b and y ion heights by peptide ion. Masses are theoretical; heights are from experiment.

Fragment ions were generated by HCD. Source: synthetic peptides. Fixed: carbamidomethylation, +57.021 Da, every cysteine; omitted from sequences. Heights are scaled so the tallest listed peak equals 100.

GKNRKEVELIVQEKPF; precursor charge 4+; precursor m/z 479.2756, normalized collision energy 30
mz=166.086, ab=11, id=y1
mz=186.124, ab=3, id=b2
mz=263.139, ab=25, id=y2
mz=300.167, ab=1, id=b3
mz=314.510, ab=1, id=b8(3+)
mz=324.671, ab=3, id=y5(2+)
mz=352.205, ab=2, id=b9(3+)
mz=374.205, ab=5, id=y6(2+)
mz=389.900, ab=1, id=b10(3+)
mz=391.234, ab=8, id=y3
mz=406.741, ab=4, id=b7(2+)
mz=456.268, ab=1, id=b4
mz=471.262, ab=14, id=b8(2+)
mz=520.277, ab=11, id=y4
mz=527.804, ab=100, id=b9(2+)
mz=584.346, ab=76, id=b10(2+)
mz=633.880, ab=9, id=b11(2+)
mz=648.335, ab=16, id=y5
mz=697.909, ab=1, id=b12(2+)
mz=713.405, ab=2, id=b6
mz=747.404, ab=7, id=y6
mz=762.431, ab=1, id=b13(2+)
mz=812.474, ab=2, id=b7
mz=826.478, ab=1, id=b14(2+)
mz=941.516, ab=3, id=b8
mz=1054.600, ab=2, id=b9

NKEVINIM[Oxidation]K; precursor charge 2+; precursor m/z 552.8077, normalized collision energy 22
mz=147.113, ab=15, id=y1
mz=243.145, ab=47, id=b2
mz=294.148, ab=13, id=y2
mz=372.188, ab=33, id=b3
mz=406.237, ab=2, id=b7(2+)
mz=407.232, ab=6, id=y3
mz=471.256, ab=27, id=b4
mz=479.755, ab=4, id=b8(2+)
mz=495.786, ab=26, id=y8(2+)
mz=584.340, ab=17, id=b5
mz=634.359, ab=37, id=y5
mz=698.383, ab=2, id=b6
mz=733.428, ab=51, id=y6
mz=811.467, ab=9, id=b7
mz=862.470, ab=100, id=y7
mz=958.503, ab=12, id=b8

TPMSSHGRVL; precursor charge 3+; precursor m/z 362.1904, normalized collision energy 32
mz=132.102, ab=7, id=y1
mz=199.108, ab=5, id=b2
mz=231.170, ab=2, id=y2
mz=291.180, ab=57, id=y5(2+)
mz=334.696, ab=27, id=y6(2+)
mz=378.212, ab=45, id=y7(2+)
mz=387.271, ab=5, id=y3
mz=443.732, ab=61, id=y8(2+)
mz=444.293, ab=97, id=y4
mz=492.258, ab=11, id=y9(2+)
mz=581.352, ab=44, id=y5
mz=668.384, ab=45, id=y6
mz=755.416, ab=100, id=y7
mz=886.456, ab=39, id=y8

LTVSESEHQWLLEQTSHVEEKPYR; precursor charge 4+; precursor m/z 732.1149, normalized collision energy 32
mz=175.119, ab=16, id=y1
mz=215.139, ab=53, id=b2
mz=435.235, ab=22, id=y3
mz=460.745, ab=2, id=y7(2+)
mz=529.275, ab=18, id=y8(2+)
mz=530.282, ab=3, id=b5
mz=563.330, ab=23, id=y4
mz=572.791, ab=10, id=y9(2+)
mz=599.280, ab=2, id=b10(2+)
mz=623.315, ab=14, id=y10(2+)
mz=655.822, ab=4, id=b11(2+)
mz=687.344, ab=19, id=y11(2+)
mz=692.373, ab=15, id=y5
mz=727.368, ab=16, id=y17(3+)
mz=751.865, ab=24, id=y12(2+)
mz=770.382, ab=4, id=y18(3+)
mz=799.393, ab=20, id=y19(3+)
mz=808.407, ab=36, id=y13(2+)
mz=821.415, ab=34, id=y6
mz=831.075, ab=3, id=b21(3+)
mz=842.407, ab=13, id=y20(3+)
mz=864.949, ab=24, id=y14(2+)
mz=871.417, ab=100, id=y21(3+)
mz=883.416, ab=5, id=b8
mz=904.440, ab=96, id=y22(3+)
mz=920.484, ab=26, id=y7
mz=938.123, ab=37, id=y23(3+)
mz=957.989, ab=29, id=y15(2+)
mz=1011.474, ab=5, id=b9
mz=1022.018, ab=19, id=y16(2+)
mz=1057.542, ab=12, id=y8
mz=1090.548, ab=10, id=y17(2+)
mz=1144.575, ab=9, id=y9
mz=1197.553, ab=7, id=b10
mz=1198.585, ab=8, id=y19(2+)
mz=1245.622, ab=7, id=y10
mz=1306.622, ab=7, id=y21(2+)
mz=1310.638, ab=4, id=b11
mz=1373.681, ab=4, id=y11

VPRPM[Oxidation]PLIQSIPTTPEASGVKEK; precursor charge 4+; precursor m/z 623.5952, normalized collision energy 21
mz=147.113, ab=1, id=y1
mz=276.155, ab=1, id=y2
mz=299.163, ab=2, id=b5(2+)
mz=347.689, ab=1, id=b6(2+)
mz=353.230, ab=1, id=b3
mz=359.708, ab=1, id=y7(2+)
mz=404.231, ab=18, id=b7(2+)
mz=415.222, ab=8, id=y12(3+)
mz=452.917, ab=1, id=y13(3+)
mz=460.773, ab=16, id=b8(2+)
mz=472.756, ab=5, id=y9(2+)
mz=523.280, ab=2, id=y10(2+)
mz=524.614, ab=5, id=y15(3+)
mz=524.802, ab=15, id=b9(2+)
mz=562.309, ab=3, id=y16(3+)
mz=568.318, ab=12, id=b10(2+)
mz=573.804, ab=1, id=y11(2+)
mz=597.318, ab=4, id=b5
mz=622.330, ab=100, id=y12(2+)
mz=624.860, ab=15, id=b11(2+)
mz=632.354, ab=3, id=y18(3+)
mz=647.372, ab=1, id=y6
mz=678.872, ab=5, id=y13(2+)
mz=713.717, ab=1, id=y20(3+)
mz=718.409, ab=1, id=y7
mz=722.388, ab=17, id=y14(2+)
mz=774.434, ab=1, id=b14(2+)
mz=786.417, ab=23, id=y15(2+)
mz=798.102, ab=2, id=y22(3+)
mz=807.455, ab=5, id=b7
mz=842.959, ab=12, id=y16(2+)
mz=920.539, ab=4, id=b8
mz=944.505, ab=2, id=y9
mz=948.028, ab=1, id=y18(2+)
mz=1045.552, ab=1, id=y10
mz=1048.597, ab=1, id=b9
mz=1135.629, ab=1, id=b10
mz=1146.600, ab=1, id=y11
mz=1243.653, ab=2, id=y12
mz=1248.713, ab=1, id=b11

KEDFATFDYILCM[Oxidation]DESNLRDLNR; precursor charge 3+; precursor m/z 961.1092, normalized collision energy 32
mz=175.119, ab=76, id=y1
mz=258.145, ab=55, id=b2
mz=289.162, ab=14, id=y2
mz=373.172, ab=84, id=b3
mz=402.246, ab=100, id=y3
mz=450.754, ab=8, id=y7(2+)
mz=494.270, ab=26, id=y8(2+)
mz=517.273, ab=17, id=y4
mz=520.240, ab=25, id=b4
mz=558.791, ab=95, id=y9(2+)
mz=591.277, ab=36, id=b5
mz=692.325, ab=22, id=b6
mz=769.838, ab=12, id=y12(2+)
mz=826.380, ab=33, id=y13(2+)
mz=882.922, ab=9, id=y14(2+)
mz=954.420, ab=19, id=b8
mz=964.454, ab=34, id=y15(2+)
mz=987.533, ab=8, id=y8
mz=1021.967, ab=22, id=y16(2+)
mz=1095.501, ab=23, id=y17(2+)
mz=1116.576, ab=21, id=y9
mz=1146.025, ab=32, id=y18(2+)
mz=1181.544, ab=17, id=y19(2+)
mz=1183.027, ab=16, id=b19(2+)
mz=1230.568, ab=11, id=b10
mz=1231.603, ab=9, id=y10
mz=1255.078, ab=10, id=y20(2+)
mz=1378.638, ab=13, id=y11

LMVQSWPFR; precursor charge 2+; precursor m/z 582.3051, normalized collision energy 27
mz=175.119, ab=5, id=y1
mz=245.132, ab=86, id=b2
mz=303.163, ab=1, id=y4(2+)
mz=322.187, ab=3, id=y2
mz=344.200, ab=15, id=b3
mz=410.709, ab=7, id=y6(2+)
mz=419.240, ab=44, id=y3
mz=460.243, ab=23, id=y7(2+)
mz=472.259, ab=5, id=b4
mz=525.763, ab=4, id=y8(2+)
mz=559.291, ab=4, id=b5
mz=605.319, ab=25, id=y4
mz=692.352, ab=85, id=y5
mz=745.370, ab=2, id=b6
mz=820.410, ab=85, id=y6
mz=919.478, ab=100, id=y7
mz=1050.519, ab=14, id=y8

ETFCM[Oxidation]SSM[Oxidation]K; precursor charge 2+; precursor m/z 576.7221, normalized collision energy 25
mz=147.113, ab=22, id=y1
mz=231.098, ab=15, id=b2
mz=294.148, ab=10, id=y2
mz=381.180, ab=18, id=y3
mz=388.143, ab=37, id=y6(2+)
mz=461.677, ab=100, id=y7(2+)
mz=468.212, ab=63, id=y4
mz=512.201, ab=18, id=y8(2+)
mz=615.248, ab=45, id=y5
mz=775.278, ab=72, id=y6
mz=922.347, ab=43, id=y7

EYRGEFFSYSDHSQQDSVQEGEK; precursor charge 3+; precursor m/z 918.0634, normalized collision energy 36
mz=147.113, ab=51, id=y1
mz=276.155, ab=5, id=y2
mz=333.177, ab=55, id=y3
mz=449.214, ab=8, id=b3
mz=462.219, ab=30, id=y4
mz=590.278, ab=24, id=y5
mz=635.278, ab=18, id=b5
mz=689.346, ab=9, id=y6
mz=759.818, ab=29, id=b12(2+)
mz=776.378, ab=14, id=y7
mz=782.347, ab=15, id=b6
mz=803.334, ab=23, id=b13(2+)
mz=867.363, ab=19, id=b14(2+)
mz=891.405, ab=17, id=y8
mz=929.415, ab=17, id=b7
mz=931.392, ab=6, id=b15(2+)
mz=988.906, ab=20, id=b16(2+)
mz=1016.447, ab=25, id=b8
mz=1019.464, ab=7, id=y9
mz=1032.422, ab=9, id=b17(2+)
mz=1152.488, ab=7, id=y20(2+)
mz=1179.510, ab=19, id=b9
mz=1234.555, ab=25, id=y11
mz=1381.570, ab=100, id=b11

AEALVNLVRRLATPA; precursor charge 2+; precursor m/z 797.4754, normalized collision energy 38
mz=187.108, ab=75, id=y2
mz=201.087, ab=56, id=b2
mz=272.124, ab=100, id=b3
mz=288.155, ab=17, id=y3
mz=385.208, ab=26, id=b4
mz=484.277, ab=5, id=b5
mz=498.819, ab=5, id=y9(2+)
mz=555.841, ab=4, id=y10(2+)
mz=561.841, ab=18, id=b10(2+)
mz=618.383, ab=7, id=b11(2+)
mz=628.378, ab=10, id=y6
mz=653.901, ab=13, id=b12(2+)
mz=661.917, ab=8, id=y12(2+)
mz=697.436, ab=47, id=y13(2+)
mz=704.425, ab=15, id=b13(2+)
mz=711.404, ab=5, id=b7
mz=752.952, ab=4, id=b14(2+)
mz=761.957, ab=59, id=y14(2+)
mz=966.573, ab=5, id=b9
mz=1306.795, ab=4, id=b12

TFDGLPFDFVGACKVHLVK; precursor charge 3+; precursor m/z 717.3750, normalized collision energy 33
mz=147.113, ab=41, id=y1
mz=249.123, ab=22, id=b2
mz=364.150, ab=13, id=b3
mz=421.172, ab=12, id=b4
mz=496.324, ab=19, id=y4
mz=760.408, ab=17, id=y13(2+)
mz=808.935, ab=100, id=y14(2+)
mz=865.477, ab=29, id=y15(2+)
mz=883.518, ab=13, id=y7
mz=951.501, ab=41, id=y17(2+)
mz=1011.577, ab=65, id=y9
mz=1110.645, ab=31, id=y10
mz=1372.741, ab=16, id=y12

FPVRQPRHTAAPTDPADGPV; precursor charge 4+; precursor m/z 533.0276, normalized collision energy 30
mz=118.086, ab=1, id=y1
mz=215.139, ab=37, id=y2
mz=272.160, ab=8, id=y3
mz=373.877, ab=2, id=b9(3+)
mz=387.187, ab=2, id=y4
mz=397.556, ab=4, id=b10(3+)
mz=421.235, ab=7, id=b11(3+)
mz=453.586, ab=1, id=b12(3+)
mz=458.225, ab=1, id=y5
mz=487.269, ab=1, id=b13(3+)
mz=500.298, ab=1, id=b4
mz=509.788, ab=2, id=b8(2+)
mz=525.611, ab=33, id=b14(3+)
mz=555.277, ab=8, id=y6
mz=557.962, ab=6, id=b15(3+)
mz=560.312, ab=2, id=b9(2+)
mz=581.641, ab=2, id=b16(3+)
mz=595.831, ab=13, id=b10(2+)
mz=619.983, ab=4, id=b17(3+)
mz=631.349, ab=72, id=b11(2+)
mz=638.990, ab=10, id=b18(3+)
mz=670.304, ab=1, id=y7
mz=730.399, ab=9, id=b13(2+)
mz=787.913, ab=100, id=b14(2+)
mz=836.439, ab=1, id=b15(2+)
mz=871.958, ab=2, id=b16(2+)

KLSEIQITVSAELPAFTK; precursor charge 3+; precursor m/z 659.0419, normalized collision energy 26
mz=147.113, ab=4, id=y1
mz=242.186, ab=2, id=b2
mz=248.160, ab=7, id=y2
mz=282.163, ab=7, id=y5(2+)
mz=286.176, ab=1, id=b5(2+)
mz=329.218, ab=2, id=b3
mz=338.705, ab=2, id=y6(2+)
mz=350.205, ab=10, id=b6(2+)
mz=395.229, ab=6, id=y3
mz=403.226, ab=2, id=y7(2+)
mz=406.747, ab=5, id=b7(2+)
mz=438.745, ab=2, id=y8(2+)
mz=457.271, ab=31, id=b8(2+)
mz=458.261, ab=5, id=b4
mz=466.266, ab=3, id=y4
mz=482.261, ab=7, id=y9(2+)
mz=506.806, ab=4, id=b9(2+)
mz=531.795, ab=3, id=y10(2+)
mz=550.322, ab=13, id=b10(2+)
mz=563.319, ab=90, id=y5
mz=571.345, ab=15, id=b5
mz=582.319, ab=1, id=y11(2+)
mz=585.840, ab=2, id=b11(2+)
mz=638.861, ab=1, id=y12(2+)
mz=650.361, ab=13, id=b12(2+)
mz=676.403, ab=43, id=y6
mz=699.404, ab=34, id=b6
mz=755.430, ab=10, id=b14(2+)
mz=805.445, ab=65, id=y7
mz=812.488, ab=32, id=b7
mz=876.483, ab=44, id=y8
mz=913.535, ab=33, id=b8
mz=963.515, ab=100, id=y9
mz=1012.604, ab=21, id=b9
mz=1062.583, ab=25, id=y10
mz=1099.636, ab=5, id=b10
mz=1163.631, ab=10, id=y11
mz=1170.673, ab=4, id=b11
mz=1276.715, ab=2, id=y12
mz=1299.715, ab=9, id=b12
mz=1412.800, ab=2, id=b13